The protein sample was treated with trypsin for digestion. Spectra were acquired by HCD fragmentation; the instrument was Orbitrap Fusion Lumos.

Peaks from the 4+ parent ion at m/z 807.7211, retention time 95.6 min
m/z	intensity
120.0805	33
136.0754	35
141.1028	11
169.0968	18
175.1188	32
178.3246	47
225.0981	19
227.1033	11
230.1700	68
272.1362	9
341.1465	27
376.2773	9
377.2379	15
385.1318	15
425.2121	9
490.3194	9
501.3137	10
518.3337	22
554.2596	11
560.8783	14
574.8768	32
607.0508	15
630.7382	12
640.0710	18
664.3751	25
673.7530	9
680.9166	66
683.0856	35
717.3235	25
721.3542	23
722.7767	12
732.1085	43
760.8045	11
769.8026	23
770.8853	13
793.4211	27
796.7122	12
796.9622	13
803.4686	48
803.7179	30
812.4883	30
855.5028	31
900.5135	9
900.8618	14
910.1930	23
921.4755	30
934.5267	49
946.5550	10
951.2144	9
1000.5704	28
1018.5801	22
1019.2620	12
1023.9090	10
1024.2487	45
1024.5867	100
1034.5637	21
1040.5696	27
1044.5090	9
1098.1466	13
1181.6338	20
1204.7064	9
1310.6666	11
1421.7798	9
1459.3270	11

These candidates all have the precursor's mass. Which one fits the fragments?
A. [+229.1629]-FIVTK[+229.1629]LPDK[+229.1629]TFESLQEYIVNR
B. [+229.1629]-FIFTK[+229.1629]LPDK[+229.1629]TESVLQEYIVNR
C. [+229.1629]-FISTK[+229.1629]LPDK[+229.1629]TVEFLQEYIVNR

Best fit: C
Matched b and y ions: 14 for A, 14 for B and 24 for C.

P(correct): 99%
Identified fragments:
120.0805 F immonium
136.0754 Y immonium
175.1188 y1
230.1700 tag ion
272.1362 y2-NH3
377.2379 b1
490.3194 b2
501.3137 y4
518.3337 b5++
574.8768 b6++
607.0508 b10+++
640.0710 b11+++
664.3751 y5
680.9166 b8++
683.0856 b12+++
732.1085 b13+++
769.8026 b14+++
793.4211 y6
803.4686 parent-NH3++++
803.7179 parent-NH3++++ iso1
812.4883 b15+++
855.5028 b16+++
921.4755 y7
934.5267 y13++
951.2144 y20+++
1018.5801 b20+++
1034.5637 y8
1040.5696 y15++
1181.6338 y9
1310.6666 y10